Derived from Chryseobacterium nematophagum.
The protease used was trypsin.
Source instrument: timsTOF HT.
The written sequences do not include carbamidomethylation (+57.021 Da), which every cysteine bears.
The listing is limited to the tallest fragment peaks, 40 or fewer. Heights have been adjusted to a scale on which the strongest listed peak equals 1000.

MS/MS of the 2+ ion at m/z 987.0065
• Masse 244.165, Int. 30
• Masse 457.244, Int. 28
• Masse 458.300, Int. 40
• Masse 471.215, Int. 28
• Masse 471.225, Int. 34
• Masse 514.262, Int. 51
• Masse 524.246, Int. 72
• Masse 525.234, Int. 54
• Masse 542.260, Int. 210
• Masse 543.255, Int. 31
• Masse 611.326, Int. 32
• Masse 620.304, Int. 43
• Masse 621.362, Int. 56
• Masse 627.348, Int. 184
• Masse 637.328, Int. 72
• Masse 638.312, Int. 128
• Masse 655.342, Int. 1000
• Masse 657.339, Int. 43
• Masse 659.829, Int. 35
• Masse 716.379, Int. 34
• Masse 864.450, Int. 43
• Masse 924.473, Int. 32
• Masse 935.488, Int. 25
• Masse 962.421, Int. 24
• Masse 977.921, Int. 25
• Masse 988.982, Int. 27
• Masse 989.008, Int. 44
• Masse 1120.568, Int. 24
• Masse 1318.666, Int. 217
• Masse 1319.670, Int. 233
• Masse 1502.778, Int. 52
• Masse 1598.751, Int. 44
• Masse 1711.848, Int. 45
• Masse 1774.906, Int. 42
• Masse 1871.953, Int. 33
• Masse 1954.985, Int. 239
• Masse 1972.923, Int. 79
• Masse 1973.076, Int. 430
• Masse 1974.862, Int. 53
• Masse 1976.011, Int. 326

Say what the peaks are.
y2 = 244.165; y4 = 458.300; y5 = 621.362; y8 = 864.450; y9 = 935.488; y11 = 1120.568; y13 = 1318.666; y13++ = 659.829; y14++ = 716.379; y15 = 1502.778; y18 = 1774.906; y19 = 1871.953; b5 = 471.215; b6 = 542.260; b7 = 655.342; b10 = 924.473; b6-H2O = 524.246; b6-NH3 = 525.234; b7-H2O = 637.328; b7-NH3 = 638.312; b17-H2O = 1598.751; b18-H2O = 1711.848; a6 = 514.262; a7 = 627.348; y13 iso1 = 1319.670

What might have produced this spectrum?
TPTGNAIPTANAGADYTIPK
Confidence in the match: 0.99